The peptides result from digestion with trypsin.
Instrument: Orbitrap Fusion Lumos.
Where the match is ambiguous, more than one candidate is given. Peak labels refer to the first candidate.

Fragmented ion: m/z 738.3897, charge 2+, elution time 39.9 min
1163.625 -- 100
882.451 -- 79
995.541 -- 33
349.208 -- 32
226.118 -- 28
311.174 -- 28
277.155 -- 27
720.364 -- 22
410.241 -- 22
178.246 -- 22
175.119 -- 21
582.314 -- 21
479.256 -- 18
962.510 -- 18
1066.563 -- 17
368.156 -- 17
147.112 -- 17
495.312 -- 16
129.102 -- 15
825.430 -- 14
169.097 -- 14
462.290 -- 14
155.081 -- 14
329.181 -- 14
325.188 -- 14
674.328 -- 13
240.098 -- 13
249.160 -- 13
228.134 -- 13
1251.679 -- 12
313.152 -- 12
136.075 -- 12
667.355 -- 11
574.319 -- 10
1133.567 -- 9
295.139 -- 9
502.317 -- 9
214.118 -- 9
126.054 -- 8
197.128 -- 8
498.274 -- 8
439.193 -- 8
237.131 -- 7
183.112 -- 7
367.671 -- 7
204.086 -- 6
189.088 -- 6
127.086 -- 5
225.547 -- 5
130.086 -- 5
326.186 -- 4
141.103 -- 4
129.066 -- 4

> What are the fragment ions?
175.119 y1; 667.355 y6; 825.430 y8; 882.451 y9; 995.541 y10; 498.274 y10^2; 1066.563 y11; 1163.625 y12; 582.314 y12^2; 155.081 b2; 226.118 b3; 313.152 b4; 295.139 b4-18; 127.086 a2; 141.103 internal-PA-28; 169.097 internal-PA; 214.118 internal-NV; 329.181 internal-IGTG

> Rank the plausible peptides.
GPASPAIGTGHNVAAR
Confidence in the match: confident
Lower-ranked matches: n/a